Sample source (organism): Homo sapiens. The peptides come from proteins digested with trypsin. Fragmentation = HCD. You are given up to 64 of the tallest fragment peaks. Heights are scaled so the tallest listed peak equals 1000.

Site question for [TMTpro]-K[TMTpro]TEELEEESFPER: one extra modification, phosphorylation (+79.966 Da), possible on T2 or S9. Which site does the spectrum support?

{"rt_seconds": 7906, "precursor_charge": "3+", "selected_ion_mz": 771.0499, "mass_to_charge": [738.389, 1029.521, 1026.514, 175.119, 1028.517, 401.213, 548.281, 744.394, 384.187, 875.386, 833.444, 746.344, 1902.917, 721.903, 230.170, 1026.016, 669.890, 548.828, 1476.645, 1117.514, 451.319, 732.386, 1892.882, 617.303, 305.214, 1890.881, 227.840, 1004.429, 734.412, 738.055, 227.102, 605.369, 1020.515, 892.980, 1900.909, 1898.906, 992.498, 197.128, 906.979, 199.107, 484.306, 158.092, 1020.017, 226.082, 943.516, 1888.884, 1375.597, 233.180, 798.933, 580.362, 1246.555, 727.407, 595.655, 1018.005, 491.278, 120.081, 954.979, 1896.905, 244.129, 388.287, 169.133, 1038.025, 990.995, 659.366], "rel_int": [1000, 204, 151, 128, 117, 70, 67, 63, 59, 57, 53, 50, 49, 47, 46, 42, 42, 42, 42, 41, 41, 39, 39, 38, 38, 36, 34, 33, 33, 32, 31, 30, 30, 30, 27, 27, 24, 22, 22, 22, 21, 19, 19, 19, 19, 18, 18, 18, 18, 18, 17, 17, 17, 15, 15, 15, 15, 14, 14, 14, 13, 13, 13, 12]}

Site assignment: S9 ([TMTpro]-K[TMTpro]TEELEEES[Phospho]FPER). Looking at b4(2+) at 548.828, b6(2+) at 669.890 and b7(2+) at 734.412, the match is with S9, not with T2.

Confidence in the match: 99%
Annotation:
* 175.119 = y1
* 401.213 = y3
* 548.281 = y4
* 484.306 = b3(2+)
* 548.828 = b4(2+)
* 605.369 = b5(2+)
* 669.890 = b6(2+)
* 734.412 = b7(2+)
* 798.933 = b8(2+)
* 158.092 = y1-17
* 384.187 = y3-17
* 617.303 = y5-98
* 746.344 = y6-98
* 875.386 = y7-98
* 1004.429 = y8-98
* 1117.514 = y9-98
* 1246.555 = y10-98
* 1375.597 = y11-98
* 1476.645 = y12-98
* 833.444 = b9-98(2+)
* 906.979 = b10-98(2+)
* 1020.017 = b12-98(2+)
* 738.389 = precursor-98(3+)
* 199.107 = int(PE-28)
* 227.102 = int(PE)
* 120.081 = imm F
* 305.214 = intact tag
* 1020.515 = b12-98(2+) M+1